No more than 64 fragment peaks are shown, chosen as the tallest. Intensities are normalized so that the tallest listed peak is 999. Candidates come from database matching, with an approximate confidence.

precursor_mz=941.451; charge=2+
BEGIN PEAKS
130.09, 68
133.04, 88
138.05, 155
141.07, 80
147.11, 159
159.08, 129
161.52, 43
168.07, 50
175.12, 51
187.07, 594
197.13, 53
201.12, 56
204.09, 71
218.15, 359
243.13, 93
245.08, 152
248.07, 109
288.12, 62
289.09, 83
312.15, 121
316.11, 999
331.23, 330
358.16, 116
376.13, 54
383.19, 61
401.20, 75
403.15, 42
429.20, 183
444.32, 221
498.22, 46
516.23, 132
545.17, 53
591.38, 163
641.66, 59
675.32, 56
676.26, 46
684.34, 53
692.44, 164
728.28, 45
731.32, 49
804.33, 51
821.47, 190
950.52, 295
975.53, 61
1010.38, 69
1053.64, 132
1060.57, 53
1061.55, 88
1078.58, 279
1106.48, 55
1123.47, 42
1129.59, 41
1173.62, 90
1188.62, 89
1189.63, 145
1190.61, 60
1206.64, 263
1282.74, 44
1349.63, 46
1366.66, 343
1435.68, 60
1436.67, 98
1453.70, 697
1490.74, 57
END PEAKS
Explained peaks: 147.11 y1 +K | 218.15 y2 +A | 331.23 y3 +L | 444.32 y4 +L | 591.38 y5 +F | 692.44 y6 +T | 821.47 y7 +E | 950.52 y8 +E | 1078.58 y9 +Q | 1206.64 y10 +Q | 1366.66 y11 +C[Carbamidomethyl] | 1453.70 y12 +S | 187.07 b2 +AD | 316.11 b3 +E | 429.20 b4 +L | 516.23 b5 +S | 676.26 b6 +C[Carbamidomethyl] | 130.09 y1-NH3 | 201.12 y2-NH3 | 1060.57 y9-H2O | 1061.55 y9-NH3 | 1188.62 y10-H2O | 1349.63 y11-NH3 | 675.32 y11-NH3++ | 1435.68 y12-H2O | 1436.67 y12-NH3 | 498.22 b5-H2O | 159.08 a2 | 288.12 a3 | 401.20 a4 | 243.13 int EL | 245.08 int DE | 248.07 int SC[Carbamidomethyl] | 289.09 int C[Carbamidomethyl]Q | 358.16 int DEL | 376.13 int SC[Carbamidomethyl]Q | 133.04 immonium C(cam)
Best match: ADELSC[Carbamidomethyl]QQEETFLLAK (0.99)
Modifications: carbamidomethylation on C6
Theoretical neutral mass: 1880.8826 Da
Explained intensity: 79%
Cleavages seen: 14 of 15
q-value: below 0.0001
Measured neutral mass: 1880.887 Da

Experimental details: Derived from Canis lupus lupus. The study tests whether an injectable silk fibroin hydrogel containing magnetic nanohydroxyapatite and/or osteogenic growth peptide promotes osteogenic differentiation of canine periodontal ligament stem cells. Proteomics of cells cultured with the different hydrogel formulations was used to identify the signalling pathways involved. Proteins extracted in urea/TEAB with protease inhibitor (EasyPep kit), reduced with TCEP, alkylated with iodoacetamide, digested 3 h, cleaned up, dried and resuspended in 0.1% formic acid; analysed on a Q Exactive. Sample details: material: periodontal ligament stem cells. The peptides come from proteins digested with trypsin. Mass spectrometer used: Q Exactive.